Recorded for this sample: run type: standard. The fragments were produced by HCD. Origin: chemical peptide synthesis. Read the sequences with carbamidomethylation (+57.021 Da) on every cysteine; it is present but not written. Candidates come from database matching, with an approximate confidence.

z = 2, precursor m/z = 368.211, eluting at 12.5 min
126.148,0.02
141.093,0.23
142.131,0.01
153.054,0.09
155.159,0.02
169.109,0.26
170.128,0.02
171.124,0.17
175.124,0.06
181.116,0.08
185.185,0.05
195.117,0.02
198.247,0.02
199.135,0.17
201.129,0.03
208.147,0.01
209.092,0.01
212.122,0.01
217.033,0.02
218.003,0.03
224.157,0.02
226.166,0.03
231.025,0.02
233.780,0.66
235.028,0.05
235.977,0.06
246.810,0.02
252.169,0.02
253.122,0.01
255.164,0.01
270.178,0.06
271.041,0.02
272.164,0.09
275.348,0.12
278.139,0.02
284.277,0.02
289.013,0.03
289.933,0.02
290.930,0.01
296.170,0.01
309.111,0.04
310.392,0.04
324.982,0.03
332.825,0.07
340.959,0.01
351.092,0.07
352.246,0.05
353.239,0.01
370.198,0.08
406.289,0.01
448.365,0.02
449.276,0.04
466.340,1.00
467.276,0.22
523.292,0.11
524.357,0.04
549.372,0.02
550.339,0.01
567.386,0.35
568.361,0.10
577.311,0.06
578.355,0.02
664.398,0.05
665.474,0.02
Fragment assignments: nothing assigned
Proposed peptide: APTPPPR [60%]; anything else [40%]
Precursor neutral mass: 734.407 Da